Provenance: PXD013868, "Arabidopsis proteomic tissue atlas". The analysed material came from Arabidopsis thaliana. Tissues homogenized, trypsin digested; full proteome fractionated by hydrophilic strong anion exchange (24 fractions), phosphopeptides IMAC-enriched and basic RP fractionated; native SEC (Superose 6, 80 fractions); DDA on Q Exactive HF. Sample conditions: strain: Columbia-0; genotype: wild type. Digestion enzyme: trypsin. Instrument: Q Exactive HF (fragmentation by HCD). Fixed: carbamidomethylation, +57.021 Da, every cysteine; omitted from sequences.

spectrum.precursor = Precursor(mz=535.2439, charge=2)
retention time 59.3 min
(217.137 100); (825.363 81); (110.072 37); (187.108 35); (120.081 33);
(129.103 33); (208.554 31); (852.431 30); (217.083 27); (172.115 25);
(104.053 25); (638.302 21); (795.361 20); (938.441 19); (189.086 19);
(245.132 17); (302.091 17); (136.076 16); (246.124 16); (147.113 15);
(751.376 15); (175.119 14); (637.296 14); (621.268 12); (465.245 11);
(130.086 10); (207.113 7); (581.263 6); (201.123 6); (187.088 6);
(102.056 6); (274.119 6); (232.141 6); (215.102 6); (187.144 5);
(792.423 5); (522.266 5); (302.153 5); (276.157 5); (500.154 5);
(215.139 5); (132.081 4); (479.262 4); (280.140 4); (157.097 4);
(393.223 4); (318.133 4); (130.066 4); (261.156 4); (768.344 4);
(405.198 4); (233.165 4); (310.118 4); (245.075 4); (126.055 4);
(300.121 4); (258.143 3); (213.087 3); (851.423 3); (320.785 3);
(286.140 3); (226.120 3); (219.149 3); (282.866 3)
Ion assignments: y1+ +K at 147.11; y2+ +E at 276.16; y3+ +E at 405.20; y5+ +SE at 621.27; y6+ +F at 768.34; y7+ +G at 825.36; y8+ +L at 938.44; b2+ +ML at 245.13; b3+ +G at 302.15; y1-H2O+ at 129.10; y1-NH3+ at 130.09; y2-H2O+ at 258.14; a2+ at 217.14; Imm-E at 102.06; Imm-M at 104.05; Imm-F at 120.08
Peptide: MLGFSEEEK
Confidence in the match: very likely, 90%
Lower-ranked matches: none in contention
PTMs: none; Elemental formula: C46H72N10O17S; Explained intensity: 43%; Backbone bonds with an ion: 7 of 8; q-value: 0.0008; Measured neutral mass: 1068.473 Da; Residues the ladder does not order: S5-E6
Another precursor seems to contribute: SETLDEAFR (2+, m/z 534.25): y1+ at 175.12; b2+ at 217.08; y3+ at 393.22; y4+ at 522.27; y5+ at 637.30; y7+ at 851.42